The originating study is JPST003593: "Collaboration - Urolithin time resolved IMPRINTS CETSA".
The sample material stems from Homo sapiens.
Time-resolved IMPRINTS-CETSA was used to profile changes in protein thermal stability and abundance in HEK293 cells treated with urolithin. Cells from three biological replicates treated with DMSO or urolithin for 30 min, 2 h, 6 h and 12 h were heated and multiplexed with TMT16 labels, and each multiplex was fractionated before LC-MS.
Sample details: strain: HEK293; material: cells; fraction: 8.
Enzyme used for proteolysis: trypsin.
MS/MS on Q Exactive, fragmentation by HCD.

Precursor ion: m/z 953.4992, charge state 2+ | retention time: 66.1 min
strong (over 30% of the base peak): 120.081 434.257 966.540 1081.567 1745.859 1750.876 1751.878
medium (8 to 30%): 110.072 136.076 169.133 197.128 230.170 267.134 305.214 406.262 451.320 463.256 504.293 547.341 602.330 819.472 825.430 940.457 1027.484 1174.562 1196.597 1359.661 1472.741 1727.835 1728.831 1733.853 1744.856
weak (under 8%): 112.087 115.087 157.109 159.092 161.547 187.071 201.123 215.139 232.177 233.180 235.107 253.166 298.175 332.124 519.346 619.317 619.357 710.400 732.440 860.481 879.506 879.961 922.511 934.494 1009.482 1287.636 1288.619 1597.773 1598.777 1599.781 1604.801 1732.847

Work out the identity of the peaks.
112.087: Imm-R-NH3; 120.081: Imm-F; 136.076: Imm-Y; 169.133: int. PV-CO; 197.128: int. PV; 201.123: int. VT; 235.107: int. SF; 267.134: y2; 298.175: int. PVT; 305.214: cleaved tag; 406.262: a1; 434.257: b1; 463.256: y4; 504.293: int. SFIR; 519.346: a2; 547.341: b2; 602.330: y5-NH3; 619.357: y5; 710.400: b3; 732.440: y6; 825.430: b4; 879.506: y7; 940.457: b5; 966.540: y8; 1009.482: b6-H2O; 1027.484: b6; 1081.567: y9; 1174.562: b7; 1196.597: y10; 1287.636: b8; 1359.661: y11; 1472.741: y12

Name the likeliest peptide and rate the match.
  (+304.21)-EIYDDSFIRPVTF (near certain, 99%)

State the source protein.
UDP-glucose:glycoprotein glucosyltransferase 1 (UGGT1, Q9NYU2), residues 751 to 763.

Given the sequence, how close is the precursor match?
The error is -0.3 ppm, given a calculated m/z of 953.4995.